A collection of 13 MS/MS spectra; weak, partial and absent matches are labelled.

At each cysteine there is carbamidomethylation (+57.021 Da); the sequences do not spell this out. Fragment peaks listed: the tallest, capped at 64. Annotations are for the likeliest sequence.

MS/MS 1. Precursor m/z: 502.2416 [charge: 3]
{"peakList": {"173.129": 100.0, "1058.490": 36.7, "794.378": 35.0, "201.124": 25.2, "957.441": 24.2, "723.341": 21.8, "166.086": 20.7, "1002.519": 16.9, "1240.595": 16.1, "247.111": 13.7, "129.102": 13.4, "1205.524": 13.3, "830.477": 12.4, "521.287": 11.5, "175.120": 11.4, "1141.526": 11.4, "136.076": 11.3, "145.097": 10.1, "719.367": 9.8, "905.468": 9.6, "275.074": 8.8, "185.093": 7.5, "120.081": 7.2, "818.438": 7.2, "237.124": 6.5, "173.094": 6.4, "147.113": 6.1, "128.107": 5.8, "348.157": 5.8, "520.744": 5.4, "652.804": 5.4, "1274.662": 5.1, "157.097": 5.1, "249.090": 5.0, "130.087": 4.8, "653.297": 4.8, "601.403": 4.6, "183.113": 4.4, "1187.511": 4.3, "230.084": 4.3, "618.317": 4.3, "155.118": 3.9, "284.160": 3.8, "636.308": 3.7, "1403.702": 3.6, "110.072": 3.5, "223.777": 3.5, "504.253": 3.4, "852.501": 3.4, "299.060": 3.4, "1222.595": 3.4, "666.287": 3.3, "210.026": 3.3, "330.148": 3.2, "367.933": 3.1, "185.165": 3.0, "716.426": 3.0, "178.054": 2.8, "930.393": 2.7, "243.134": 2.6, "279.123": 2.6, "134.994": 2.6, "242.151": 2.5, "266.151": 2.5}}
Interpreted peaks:
y1 +K: 147.113
y3 +W(diox)R: 521.287
y4 +D: 636.308
y5 +S: 723.341
y6 +A: 794.378
y7 +Y: 957.441
y8 +T: 1058.490
y9 +M(ox): 1205.524
y10^2 +V: 652.804
b2 +SI: 201.124
y1-H2O: 129.102
y1-NH3: 130.087
y3-NH3: 504.253
y8-H2O^2: 520.744
y9-CH4SO: 1141.526
y9-H2O: 1187.511
y10-CH4SO: 1240.595
b2-H2O: 183.113
a2: 173.129
internal VM(ox): 247.111
internal M(ox)T: 249.090
internal VM(ox)T-H2O: 330.148
internal VM(ox)T: 348.157
immonium Y: 136.076
Putative IDs:
1. SIVM(ox)TYASDW(diox)RK [90%]
From protein: Isoleucine--tRNA ligase, cytoplasmic (ILS1, P09436)

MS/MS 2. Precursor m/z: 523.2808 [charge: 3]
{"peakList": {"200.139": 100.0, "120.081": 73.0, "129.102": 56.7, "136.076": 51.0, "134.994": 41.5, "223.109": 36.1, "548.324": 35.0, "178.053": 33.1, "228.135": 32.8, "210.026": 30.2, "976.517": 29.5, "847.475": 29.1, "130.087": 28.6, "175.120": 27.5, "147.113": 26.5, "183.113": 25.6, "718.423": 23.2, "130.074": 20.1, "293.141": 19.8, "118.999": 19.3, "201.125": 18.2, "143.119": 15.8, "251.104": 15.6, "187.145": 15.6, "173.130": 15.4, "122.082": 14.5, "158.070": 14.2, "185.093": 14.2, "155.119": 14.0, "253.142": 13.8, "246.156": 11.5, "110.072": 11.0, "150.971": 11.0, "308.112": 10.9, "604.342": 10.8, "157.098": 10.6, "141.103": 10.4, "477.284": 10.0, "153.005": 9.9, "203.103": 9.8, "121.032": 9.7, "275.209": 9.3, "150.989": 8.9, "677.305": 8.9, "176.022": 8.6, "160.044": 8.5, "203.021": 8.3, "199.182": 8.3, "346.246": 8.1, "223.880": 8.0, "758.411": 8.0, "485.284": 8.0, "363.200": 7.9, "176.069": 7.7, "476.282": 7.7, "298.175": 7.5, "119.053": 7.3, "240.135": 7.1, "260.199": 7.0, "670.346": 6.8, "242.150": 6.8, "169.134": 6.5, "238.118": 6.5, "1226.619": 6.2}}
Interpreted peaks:
y1 +K: 147.113
y2 +K: 275.209
y3 +A: 346.246
y4 +M: 477.284
y5 +A: 548.324
y8 +EGL: 847.475
y9 +E: 976.517
y11 +SY: 1226.619
y12^2 +I: 670.346
b2 +NL: 228.135
y1-H2O: 129.102
y1-NH3: 130.087
a2: 200.139
internal GLA: 242.150
immonium Y: 136.076
Putative IDs:
1. NLISYEEGLAMAKK picked at isotope +1 [99%]
From protein: GTP-binding protein RHO3 (RHO3, Q00245)

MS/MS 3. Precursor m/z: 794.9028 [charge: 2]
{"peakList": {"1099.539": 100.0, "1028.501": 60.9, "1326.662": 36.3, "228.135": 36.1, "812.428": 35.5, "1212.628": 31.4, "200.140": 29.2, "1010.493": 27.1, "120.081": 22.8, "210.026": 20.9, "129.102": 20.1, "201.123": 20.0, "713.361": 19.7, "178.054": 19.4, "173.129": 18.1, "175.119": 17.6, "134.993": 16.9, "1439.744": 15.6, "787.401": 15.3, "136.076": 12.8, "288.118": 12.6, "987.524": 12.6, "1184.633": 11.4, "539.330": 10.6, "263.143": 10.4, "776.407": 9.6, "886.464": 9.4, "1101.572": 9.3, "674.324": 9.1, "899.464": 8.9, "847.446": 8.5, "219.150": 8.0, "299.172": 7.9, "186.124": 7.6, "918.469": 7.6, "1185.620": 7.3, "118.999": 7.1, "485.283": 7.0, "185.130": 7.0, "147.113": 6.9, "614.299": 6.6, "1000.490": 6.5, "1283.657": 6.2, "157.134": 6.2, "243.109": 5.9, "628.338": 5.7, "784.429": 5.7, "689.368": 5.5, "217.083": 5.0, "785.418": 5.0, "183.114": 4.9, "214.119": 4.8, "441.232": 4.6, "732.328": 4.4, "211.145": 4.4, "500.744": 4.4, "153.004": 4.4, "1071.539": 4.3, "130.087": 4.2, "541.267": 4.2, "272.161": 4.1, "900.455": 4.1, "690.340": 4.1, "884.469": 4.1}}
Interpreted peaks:
y2 +IM: 263.143
y6: 690.340
b2 +NV: 214.119
b5 +DRE: 614.299
b6 +V: 713.361
b7 +V: 812.428
b8 +S: 899.464
b9 +E: 1028.501
b10 +A: 1099.539
b11 +I: 1212.628
b12 +N: 1326.662
b13 +I: 1439.744
b8-H2O^2: 441.232
b9-H2O: 1010.493
b10-H2O^2: 541.267
a2: 186.124
a7: 784.429
a10: 1071.539
a11: 1184.633
internal AI-CO: 157.134
internal AI: 185.130
internal IN-CO: 200.140
internal SE: 217.083
internal IN: 228.135
internal SEA: 288.118
internal AIN: 299.172
Putative IDs:
1. NVDREVVSEAINIM [99%]
From protein: Fatty acid synthase subunit alpha (FAS2, P19097)

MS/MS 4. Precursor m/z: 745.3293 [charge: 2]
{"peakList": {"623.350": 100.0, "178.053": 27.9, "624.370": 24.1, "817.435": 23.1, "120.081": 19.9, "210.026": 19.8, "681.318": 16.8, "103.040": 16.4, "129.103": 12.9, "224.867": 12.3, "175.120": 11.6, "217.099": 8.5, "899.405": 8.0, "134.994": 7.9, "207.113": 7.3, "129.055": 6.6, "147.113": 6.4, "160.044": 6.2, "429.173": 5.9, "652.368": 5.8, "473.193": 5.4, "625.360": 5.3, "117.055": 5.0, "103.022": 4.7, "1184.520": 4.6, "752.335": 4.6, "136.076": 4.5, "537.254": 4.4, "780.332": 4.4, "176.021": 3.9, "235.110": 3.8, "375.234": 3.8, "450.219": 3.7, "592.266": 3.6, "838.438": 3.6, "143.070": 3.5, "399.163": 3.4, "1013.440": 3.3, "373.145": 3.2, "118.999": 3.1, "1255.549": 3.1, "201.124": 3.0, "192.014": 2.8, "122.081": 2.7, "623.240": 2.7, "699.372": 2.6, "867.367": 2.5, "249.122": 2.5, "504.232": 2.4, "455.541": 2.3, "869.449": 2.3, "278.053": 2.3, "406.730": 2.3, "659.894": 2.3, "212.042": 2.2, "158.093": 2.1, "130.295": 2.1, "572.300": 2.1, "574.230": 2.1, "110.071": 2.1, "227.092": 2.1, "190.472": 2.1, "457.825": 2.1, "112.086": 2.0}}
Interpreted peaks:
y1 +K: 147.113
y4 +SSE: 450.219
y5 +S: 537.254
y7 +QS: 752.335
y8 +F: 899.405
y9 +N: 1013.440
y11 +GN: 1184.520
y12 +A: 1255.549
b2 +FS: 235.110
y1-H2O: 129.103
b2-H2O: 217.099
b6-NH3: 574.230
a2: 207.113
immonium F: 120.081
Putative IDs:
1. FSAGNNFQSSSSEK [95%]
From protein: Leu/Val/Ile amino-acid permease (BAP2, P38084)

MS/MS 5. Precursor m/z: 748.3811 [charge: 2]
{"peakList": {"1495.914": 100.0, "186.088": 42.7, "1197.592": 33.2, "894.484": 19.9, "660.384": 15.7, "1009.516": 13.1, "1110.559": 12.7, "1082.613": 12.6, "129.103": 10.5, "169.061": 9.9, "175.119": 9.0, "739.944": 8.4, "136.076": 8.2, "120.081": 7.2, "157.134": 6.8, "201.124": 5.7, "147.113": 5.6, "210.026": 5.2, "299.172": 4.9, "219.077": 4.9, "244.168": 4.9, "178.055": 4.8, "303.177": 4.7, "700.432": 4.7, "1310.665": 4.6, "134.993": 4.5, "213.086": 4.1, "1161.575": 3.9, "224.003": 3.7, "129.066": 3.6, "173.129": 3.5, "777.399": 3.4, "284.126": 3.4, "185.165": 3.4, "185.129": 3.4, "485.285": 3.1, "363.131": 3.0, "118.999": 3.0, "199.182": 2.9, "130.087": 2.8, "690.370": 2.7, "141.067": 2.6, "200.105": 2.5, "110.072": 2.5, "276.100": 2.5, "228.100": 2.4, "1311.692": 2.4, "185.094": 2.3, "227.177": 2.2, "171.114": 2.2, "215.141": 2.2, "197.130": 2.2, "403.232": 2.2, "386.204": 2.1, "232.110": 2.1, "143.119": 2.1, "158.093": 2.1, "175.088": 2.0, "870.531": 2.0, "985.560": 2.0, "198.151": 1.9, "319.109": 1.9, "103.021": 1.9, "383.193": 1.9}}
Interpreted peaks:
y1 +R: 175.119
y2 +Q: 303.177
y5 +PFI: 660.384
y7 +FS: 894.484
y8 +D: 1009.516
y9 +T: 1110.559
y10 +S: 1197.592
y11 +I: 1310.665
b2 +GQ: 186.088
b3 +I: 299.172
b4 +S: 386.204
b2-NH3: 169.061
a2: 158.093
immonium F: 120.081
Putative IDs:
1. GQISTDFSPFIQR [99%]
From protein: Importin subunit beta-3 (PSE1, P32337)

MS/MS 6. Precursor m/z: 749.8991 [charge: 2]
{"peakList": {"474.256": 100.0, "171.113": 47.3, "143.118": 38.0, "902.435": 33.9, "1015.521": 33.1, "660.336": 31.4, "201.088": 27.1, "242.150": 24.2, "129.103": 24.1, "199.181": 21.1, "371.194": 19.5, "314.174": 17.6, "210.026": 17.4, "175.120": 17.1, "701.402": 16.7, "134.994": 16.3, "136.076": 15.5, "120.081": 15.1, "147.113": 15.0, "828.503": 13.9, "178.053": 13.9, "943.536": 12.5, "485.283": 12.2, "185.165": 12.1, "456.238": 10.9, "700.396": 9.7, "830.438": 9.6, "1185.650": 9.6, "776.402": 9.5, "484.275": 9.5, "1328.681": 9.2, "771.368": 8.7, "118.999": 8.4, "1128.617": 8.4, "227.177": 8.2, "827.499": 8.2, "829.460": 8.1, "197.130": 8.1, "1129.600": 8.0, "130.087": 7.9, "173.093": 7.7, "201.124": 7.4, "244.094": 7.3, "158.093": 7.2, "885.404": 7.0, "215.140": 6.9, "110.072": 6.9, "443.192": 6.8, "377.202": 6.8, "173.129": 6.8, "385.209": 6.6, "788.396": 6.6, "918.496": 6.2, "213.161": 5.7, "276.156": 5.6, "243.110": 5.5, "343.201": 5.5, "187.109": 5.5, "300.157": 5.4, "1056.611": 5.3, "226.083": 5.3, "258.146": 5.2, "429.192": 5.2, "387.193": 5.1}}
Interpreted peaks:
y1 +K: 147.113
y2 +E: 276.156
y3 +T: 377.202
y4 +P: 474.256
y5 +W: 660.336
y6 +Q: 788.396
y7 +N: 902.435
y8 +L: 1015.521
y9 +L: 1128.617
y11 +AE: 1328.681
b2 +AV: 171.113
b3 +A: 242.150
b4 +E: 371.194
b5 +L: 484.275
y1-H2O: 129.103
y1-NH3: 130.087
y2-H2O: 258.146
y6-NH3: 771.368
y7-NH3: 885.404
a2: 143.118
a4: 343.201
internal AE-CO: 173.093
internal LL-CO: 199.181
internal AE: 201.088
internal LL: 227.177
internal NQ: 243.110
internal VAE: 300.157
internal NQW: 429.192
Putative IDs:
1. AVAELLNQWPTEK [99%]
From protein: Multifunctional protein URA2 (URA2, P07259)

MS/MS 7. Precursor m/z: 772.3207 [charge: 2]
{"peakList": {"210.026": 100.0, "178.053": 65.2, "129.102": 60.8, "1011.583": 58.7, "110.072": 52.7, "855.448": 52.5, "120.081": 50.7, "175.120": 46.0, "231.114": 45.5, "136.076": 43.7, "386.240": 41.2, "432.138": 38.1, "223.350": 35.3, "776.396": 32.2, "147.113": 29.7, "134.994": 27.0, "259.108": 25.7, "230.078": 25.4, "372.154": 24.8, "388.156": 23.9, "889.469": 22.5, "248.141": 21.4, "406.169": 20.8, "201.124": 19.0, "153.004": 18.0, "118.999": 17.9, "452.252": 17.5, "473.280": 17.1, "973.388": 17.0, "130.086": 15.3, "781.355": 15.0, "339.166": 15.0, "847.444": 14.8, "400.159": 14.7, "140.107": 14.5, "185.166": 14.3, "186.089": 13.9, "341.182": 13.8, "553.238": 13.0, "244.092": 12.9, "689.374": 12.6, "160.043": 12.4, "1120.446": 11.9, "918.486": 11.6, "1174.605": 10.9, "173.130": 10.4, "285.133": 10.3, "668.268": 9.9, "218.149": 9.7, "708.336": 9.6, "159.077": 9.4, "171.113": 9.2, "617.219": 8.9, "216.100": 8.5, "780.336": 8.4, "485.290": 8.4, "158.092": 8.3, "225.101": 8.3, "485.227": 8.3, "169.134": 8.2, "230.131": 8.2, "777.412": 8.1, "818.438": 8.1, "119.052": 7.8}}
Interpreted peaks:
y3 +HSY: 406.169
y4 +F: 553.238
y5 +D: 668.268
y6 +L: 781.355
b2-NH3: 259.108
b3-NH3: 388.156
b5-H2O: 617.219
b8-H2O: 973.388
b9-H2O: 1120.446
a2: 248.141
internal DFH: 400.159
immonium H: 110.072
immonium F: 120.081
immonium Y: 136.076
Putative IDs:
1. QFEDDQLDFHSY [85%]
From protein: N-terminal acetyltransferase A complex subunit NAT1 (NAT1, P12945)

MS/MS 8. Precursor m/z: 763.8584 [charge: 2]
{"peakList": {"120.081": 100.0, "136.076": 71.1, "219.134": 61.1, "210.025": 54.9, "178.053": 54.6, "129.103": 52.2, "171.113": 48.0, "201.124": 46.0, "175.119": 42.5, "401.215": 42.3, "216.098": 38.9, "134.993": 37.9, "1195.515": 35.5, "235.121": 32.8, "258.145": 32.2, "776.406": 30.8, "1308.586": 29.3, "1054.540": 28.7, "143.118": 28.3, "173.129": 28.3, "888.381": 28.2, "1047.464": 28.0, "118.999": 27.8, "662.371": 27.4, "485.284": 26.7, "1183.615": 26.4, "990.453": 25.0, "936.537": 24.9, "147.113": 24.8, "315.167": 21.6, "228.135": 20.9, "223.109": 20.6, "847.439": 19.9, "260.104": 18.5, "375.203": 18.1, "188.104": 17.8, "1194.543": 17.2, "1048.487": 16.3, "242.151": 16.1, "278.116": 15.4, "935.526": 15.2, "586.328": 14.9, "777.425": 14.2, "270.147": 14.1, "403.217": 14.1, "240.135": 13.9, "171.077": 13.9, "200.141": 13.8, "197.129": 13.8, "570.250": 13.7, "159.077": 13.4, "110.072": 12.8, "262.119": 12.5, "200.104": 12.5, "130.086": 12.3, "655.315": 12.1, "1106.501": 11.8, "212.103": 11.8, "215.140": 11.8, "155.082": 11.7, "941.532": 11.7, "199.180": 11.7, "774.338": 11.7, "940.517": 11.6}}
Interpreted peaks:
y2 +TV: 219.134
y10: 1106.501
b2 +IG: 171.113
b3 +S: 258.145
b6 +YPH: 655.315
b9 +FGM: 990.453
b10 +G: 1047.464
b11 +F: 1194.543
b12 +N: 1308.586
y2-H2O: 201.124
y3-H2O: 315.167
b3-H2O: 240.135
a2: 143.118
internal PHFGM: 570.250
immonium H: 110.072
immonium F: 120.081
immonium Y: 136.076
Putative IDs:
1. IGSYPHFGMGFNTV [99%]
From protein: Uncharacterized protein YMR178W (YMR178W, Q03219)

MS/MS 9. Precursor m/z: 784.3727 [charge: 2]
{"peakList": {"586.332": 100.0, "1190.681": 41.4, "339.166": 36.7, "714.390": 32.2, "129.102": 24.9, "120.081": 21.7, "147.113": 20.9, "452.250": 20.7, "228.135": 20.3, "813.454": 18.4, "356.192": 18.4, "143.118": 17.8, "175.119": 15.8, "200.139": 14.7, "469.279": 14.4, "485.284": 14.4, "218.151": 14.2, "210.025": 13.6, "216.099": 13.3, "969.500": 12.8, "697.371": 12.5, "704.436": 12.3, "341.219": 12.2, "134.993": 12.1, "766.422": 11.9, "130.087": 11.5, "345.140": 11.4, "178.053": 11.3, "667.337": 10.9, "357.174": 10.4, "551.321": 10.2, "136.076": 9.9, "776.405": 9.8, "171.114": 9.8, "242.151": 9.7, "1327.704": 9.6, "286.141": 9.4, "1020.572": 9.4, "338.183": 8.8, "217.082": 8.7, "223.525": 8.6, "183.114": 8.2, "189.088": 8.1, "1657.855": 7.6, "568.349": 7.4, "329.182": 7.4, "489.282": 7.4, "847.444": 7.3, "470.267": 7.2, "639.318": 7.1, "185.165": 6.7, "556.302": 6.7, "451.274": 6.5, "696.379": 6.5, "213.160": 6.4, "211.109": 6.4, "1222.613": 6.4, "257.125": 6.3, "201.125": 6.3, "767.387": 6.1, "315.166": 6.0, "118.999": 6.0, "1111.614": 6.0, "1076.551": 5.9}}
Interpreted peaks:
y1 +K: 147.113
y2 +A: 218.151
y9: 1076.551
b2 +SE: 217.082
b3 +Q: 345.140
y1-H2O: 129.102
y1-NH3: 130.087
y2-H2O: 200.139
y2-NH3: 201.125
y11-H2O^2: 667.337
a2: 189.088
immonium F: 120.081
immonium Y: 136.076
Putative IDs:
1. SEQFDKFYSAFAK [75%]

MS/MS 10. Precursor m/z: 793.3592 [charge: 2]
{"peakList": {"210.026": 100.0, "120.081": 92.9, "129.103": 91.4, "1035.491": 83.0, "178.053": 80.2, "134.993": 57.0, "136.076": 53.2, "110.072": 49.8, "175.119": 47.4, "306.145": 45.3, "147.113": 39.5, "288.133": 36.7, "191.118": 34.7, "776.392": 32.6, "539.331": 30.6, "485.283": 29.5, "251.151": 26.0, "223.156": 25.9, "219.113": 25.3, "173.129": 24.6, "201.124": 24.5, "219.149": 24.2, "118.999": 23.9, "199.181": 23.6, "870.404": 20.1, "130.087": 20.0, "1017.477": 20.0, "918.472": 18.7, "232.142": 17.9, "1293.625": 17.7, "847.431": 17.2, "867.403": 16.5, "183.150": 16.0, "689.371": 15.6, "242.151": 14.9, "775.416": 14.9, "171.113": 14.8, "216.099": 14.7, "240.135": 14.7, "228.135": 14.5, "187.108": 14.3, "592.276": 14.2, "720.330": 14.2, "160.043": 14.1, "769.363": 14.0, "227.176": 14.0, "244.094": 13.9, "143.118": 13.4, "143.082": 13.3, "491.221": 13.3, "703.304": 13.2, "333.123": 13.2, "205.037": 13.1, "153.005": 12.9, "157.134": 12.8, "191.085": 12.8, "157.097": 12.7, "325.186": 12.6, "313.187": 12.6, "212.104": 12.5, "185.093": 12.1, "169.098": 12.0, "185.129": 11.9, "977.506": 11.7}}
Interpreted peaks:
y4: 491.221
y5 +T: 592.276
y6 +Q: 720.330
y7 +F: 867.403
y9 +PA: 1035.491
b2 +AF: 219.113
b3 +S: 306.145
y6-NH3: 703.304
y9-H2O: 1017.477
b3-H2O: 288.133
a2: 191.118
internal SMN: 333.123
immonium H: 110.072
immonium F: 120.081
Putative IDs:
1. AFSMNPAFQTSHTF [99%]
From protein: Mitochondrial import receptor subunit TOM40 (TOM40, P23644)

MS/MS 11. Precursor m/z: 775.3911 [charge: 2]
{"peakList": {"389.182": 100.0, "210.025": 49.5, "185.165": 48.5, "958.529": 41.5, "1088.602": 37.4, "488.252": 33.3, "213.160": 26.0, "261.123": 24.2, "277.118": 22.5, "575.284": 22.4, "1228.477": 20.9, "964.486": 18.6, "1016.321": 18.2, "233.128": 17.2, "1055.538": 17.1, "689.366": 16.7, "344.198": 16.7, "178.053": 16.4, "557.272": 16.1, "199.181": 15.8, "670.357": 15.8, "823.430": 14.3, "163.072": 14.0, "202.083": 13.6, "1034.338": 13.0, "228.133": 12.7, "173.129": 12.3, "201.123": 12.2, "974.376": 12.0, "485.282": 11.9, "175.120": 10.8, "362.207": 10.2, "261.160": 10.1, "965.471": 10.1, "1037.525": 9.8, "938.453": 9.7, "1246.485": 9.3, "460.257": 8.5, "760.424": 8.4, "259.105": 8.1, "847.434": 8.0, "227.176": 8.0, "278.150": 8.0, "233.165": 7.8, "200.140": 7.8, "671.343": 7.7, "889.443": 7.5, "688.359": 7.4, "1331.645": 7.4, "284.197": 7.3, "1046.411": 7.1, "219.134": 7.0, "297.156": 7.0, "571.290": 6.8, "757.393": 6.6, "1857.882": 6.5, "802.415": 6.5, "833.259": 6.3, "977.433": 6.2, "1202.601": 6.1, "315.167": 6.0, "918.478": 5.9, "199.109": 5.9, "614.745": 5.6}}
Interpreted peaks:
y2 +VT: 219.134
b2 +LL: 227.176
b3 +G: 284.197
b12: 1055.538
b13 +F: 1202.601
b14 +E: 1331.645
y2-H2O: 201.123
b11-H2O: 938.453
b12-H2O: 1037.525
a2: 199.181
Putative IDs:
1. LLGAPSEGGSSVFEVT [85%]
From protein: Aspartate--tRNA ligase, cytoplasmic (DPS1, P04802)

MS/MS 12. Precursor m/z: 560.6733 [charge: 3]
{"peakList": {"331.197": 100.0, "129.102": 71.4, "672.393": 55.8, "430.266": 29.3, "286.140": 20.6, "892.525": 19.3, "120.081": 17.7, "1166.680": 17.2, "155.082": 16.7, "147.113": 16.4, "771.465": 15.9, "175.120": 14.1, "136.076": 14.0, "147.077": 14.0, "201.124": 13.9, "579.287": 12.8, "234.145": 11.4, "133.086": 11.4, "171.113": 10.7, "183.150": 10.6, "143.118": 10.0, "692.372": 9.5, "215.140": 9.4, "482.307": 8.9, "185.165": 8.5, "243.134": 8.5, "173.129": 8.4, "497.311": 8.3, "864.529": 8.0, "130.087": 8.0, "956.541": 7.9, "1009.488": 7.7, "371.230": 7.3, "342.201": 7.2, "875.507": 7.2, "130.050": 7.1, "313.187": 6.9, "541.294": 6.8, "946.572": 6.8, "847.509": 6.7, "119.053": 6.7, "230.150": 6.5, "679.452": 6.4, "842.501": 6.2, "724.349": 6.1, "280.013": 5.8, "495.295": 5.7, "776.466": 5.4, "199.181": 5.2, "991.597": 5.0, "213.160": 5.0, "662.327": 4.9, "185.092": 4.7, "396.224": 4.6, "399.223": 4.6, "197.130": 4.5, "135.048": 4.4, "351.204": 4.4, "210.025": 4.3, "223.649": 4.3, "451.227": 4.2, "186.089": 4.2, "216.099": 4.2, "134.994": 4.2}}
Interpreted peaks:
y1 +K: 147.113
y2 +S: 234.145
y3 +P: 331.197
y4 +V: 430.266
y6 +IE: 672.393
y7 +V: 771.465
y8 +A: 842.501
y9 +N: 956.541
y11 +PI: 1166.680
y1-H2O: 129.102
y1-NH3: 130.087
y3-H2O: 313.187
y5-H2O: 541.294
b4-NH3: 497.311
b8-NH3: 892.525
b9-NH3: 991.597
internal AV-CO: 143.118
internal AV: 171.113
internal PS: 185.092
internal VI-CO: 185.165
internal NA: 186.089
internal VP: 197.130
internal VI: 213.160
internal LT: 215.140
internal TK: 230.150
internal IE: 243.134
internal VIE: 342.201
internal PINA: 396.224
internal PINAV: 495.295
Putative IDs:
1. (carb)-KLTKPINAVIEVPSK [75%]

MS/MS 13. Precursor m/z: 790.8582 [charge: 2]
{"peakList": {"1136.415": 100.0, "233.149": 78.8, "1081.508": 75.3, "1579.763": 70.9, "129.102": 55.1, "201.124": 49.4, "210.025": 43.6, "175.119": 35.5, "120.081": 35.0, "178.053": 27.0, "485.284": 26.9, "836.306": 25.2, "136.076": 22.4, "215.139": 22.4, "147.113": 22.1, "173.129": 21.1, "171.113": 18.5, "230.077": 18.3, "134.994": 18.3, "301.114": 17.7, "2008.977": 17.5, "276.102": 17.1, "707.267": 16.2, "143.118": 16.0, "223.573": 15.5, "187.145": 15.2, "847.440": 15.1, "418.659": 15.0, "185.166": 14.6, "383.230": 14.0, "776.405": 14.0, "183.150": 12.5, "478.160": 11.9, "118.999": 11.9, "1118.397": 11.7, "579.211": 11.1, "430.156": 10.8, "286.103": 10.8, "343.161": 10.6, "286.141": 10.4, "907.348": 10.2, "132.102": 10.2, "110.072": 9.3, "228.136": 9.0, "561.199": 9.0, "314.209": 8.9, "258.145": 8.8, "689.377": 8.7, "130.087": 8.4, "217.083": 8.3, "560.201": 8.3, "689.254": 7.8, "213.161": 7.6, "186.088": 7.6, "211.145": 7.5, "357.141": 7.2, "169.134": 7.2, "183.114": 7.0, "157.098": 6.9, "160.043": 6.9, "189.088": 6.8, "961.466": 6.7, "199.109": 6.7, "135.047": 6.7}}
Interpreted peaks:
y1 +L: 132.102
y2 +T: 233.149
b2 +M(ox)Q: 276.102
b4 +SD: 478.160
b5 +T: 579.211
b6 +Q: 707.267
b7 +E: 836.306
b8 +A: 907.348
b10 +ND: 1136.415
y2-H2O: 215.139
y3-H2O: 314.209
b5-H2O: 561.199
b6-H2O: 689.254
b10-H2O: 1118.397
internal AND: 301.114
internal NDI: 343.161
internal EAND: 430.156
Putative IDs:
1. M(ox)QSDTQEANDIVTL [99%]

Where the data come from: Species listed for the study: Chlamydomonas reinhardtii and Saccharomyces cerevisiae. Enzymatic digestion was performed using trypsin. Run on Q Exactive HF. Fragments with a clear isotope pattern were recalculated as singly charged ions.